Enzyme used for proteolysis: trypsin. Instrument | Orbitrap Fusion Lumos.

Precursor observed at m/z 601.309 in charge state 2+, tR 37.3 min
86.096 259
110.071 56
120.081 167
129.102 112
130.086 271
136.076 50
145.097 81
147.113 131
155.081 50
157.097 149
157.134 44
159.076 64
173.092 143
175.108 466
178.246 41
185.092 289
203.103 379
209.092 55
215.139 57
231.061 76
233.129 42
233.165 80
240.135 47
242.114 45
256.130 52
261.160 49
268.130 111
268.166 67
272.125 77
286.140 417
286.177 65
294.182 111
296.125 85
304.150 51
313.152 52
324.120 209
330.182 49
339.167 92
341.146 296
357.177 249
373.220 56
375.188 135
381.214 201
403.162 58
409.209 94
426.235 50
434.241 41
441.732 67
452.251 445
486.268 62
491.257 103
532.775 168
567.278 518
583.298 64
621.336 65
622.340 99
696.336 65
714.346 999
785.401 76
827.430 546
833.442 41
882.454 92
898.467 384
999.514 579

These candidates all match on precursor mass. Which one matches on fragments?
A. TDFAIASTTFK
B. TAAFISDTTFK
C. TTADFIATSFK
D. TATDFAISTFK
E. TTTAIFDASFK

Which one? E, TTTAIFDASFK. Number of matched b and y ions: 3 for A, 3 for B, 5 for C, 3 for D and 12 for E.

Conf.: 0.99
Ion assignments:
86.096: imm L/I
120.081: imm F
129.102: y1-H2O
130.086: y1-NH3
145.097: TA-CO internal
147.113: y1
155.081: TA-H2O internal
159.076: AS internal
173.092: TA internal
175.108: a2
185.092: b2-H2O
203.103: b2
233.165: IF-CO internal
261.160: IF internal
268.166: TAI-H2O internal
286.140: b3-H2O
286.177: TAI internal
294.182: y2
304.150: b3
357.177: b4-H2O
375.188: b4
381.214: y3
434.241: y4-H2O
452.251: y4
491.257: y9-H2O^2
567.278: y5
696.336: y6-H2O
714.346: y6
827.430: y7
898.467: y8
999.514: y9